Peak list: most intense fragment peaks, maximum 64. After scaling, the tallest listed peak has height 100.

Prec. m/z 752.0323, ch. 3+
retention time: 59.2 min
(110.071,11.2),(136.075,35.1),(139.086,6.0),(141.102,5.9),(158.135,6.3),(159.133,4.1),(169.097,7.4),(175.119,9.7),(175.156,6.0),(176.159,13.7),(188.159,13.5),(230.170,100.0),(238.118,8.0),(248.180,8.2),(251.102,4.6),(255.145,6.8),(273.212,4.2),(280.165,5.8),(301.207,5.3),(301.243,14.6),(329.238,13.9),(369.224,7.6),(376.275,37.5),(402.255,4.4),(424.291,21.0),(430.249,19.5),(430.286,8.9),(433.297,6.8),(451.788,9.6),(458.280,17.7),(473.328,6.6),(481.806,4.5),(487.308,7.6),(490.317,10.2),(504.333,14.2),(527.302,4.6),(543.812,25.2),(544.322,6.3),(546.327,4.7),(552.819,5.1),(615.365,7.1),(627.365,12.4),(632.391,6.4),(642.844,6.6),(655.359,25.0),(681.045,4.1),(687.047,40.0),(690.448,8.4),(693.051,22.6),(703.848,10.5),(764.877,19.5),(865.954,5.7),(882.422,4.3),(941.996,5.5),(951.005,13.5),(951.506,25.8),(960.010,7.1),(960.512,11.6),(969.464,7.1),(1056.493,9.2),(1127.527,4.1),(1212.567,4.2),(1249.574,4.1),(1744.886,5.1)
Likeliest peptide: [+229.1629]-VELS[+79.9663]ES[+79.9663]EEDK[+229.1629]GGK[+229.1629] (confidence 0.99)
Elemental formula: C81[13C]12H157N18[15N]3O38P2
Matched intensity: 31%
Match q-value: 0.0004
Protein's organism: Homo sapiens
Observed mass: 2253.075 Da
Fragment assignments:
- whole tag, 230.170
- y1, 376.275
- y4++, 424.291
- b2, 458.280
- a1, 301.243
- b1, 329.238
- y3, 490.317
- a2, 430.286
- y2, 433.297
- y6++, 546.327
- y5++, 481.806

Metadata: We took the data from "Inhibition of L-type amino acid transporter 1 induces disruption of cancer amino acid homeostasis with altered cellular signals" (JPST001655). Biological source: Homo sapiens. Sample conditions: material: biliary tract cancer cells; strain: KKU-055; time: 30 min; extract: Fe(III)-IMAC phosphopeptide enrichment. Peptides were generated by digestion with trypsin. The mass spectrometer was Q Exactive.